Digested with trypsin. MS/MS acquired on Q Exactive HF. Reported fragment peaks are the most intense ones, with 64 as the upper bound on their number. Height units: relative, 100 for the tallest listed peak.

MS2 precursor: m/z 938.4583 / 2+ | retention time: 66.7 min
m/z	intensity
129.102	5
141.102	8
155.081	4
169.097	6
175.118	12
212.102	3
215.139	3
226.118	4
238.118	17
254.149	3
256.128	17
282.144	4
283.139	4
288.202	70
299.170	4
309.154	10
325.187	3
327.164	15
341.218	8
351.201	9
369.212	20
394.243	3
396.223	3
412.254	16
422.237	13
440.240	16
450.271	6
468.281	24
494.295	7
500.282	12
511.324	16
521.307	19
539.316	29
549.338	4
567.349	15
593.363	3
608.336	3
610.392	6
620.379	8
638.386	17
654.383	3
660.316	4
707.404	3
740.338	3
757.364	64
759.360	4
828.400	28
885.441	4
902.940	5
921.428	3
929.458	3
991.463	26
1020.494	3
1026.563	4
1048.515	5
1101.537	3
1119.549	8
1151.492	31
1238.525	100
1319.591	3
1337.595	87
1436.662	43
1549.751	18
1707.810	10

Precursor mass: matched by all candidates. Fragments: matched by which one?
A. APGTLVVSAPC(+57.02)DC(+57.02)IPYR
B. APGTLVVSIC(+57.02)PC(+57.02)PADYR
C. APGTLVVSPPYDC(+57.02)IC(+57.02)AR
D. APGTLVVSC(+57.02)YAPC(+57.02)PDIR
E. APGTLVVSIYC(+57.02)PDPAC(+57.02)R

Best fit: D
Match counts for b and y ions: 13 for A, 13 for B, 13 for C, 22 for D and 13 for E.

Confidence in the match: 0.99
Peak labels:
175.12 → y1
288.20 → y2
500.28 → y4
660.32 → y5
757.36 → y6
828.40 → y7
991.46 → y8
1151.49 → y9
1238.53 → y10
1337.60 → y11
1436.66 → y12
1549.75 → y13
1707.81 → y15
902.94 → y16^2+
169.10 → b2
226.12 → b3
327.16 → b4
539.32 → b6
638.39 → b7
885.44 → b9
1048.52 → b10
1119.55 → b11
740.34 → y6-NH3
1319.59 → y11-H2O
309.15 → b4-H2O
422.24 → b5-H2O
521.31 → b6-H2O
620.38 → b7-H2O
707.40 → b8-H2O
1101.54 → b11-H2O
141.10 → a2
299.17 → a4
511.32 → a6
610.39 → a7
929.46 → precursor-H2O^2+
155.08 → internal PG
215.14 → internal TL
238.12 → internal PGT-H2O
256.13 → internal PGT
369.21 → internal PGTL
468.28 → internal PGTLV
567.35 → internal PGTLVV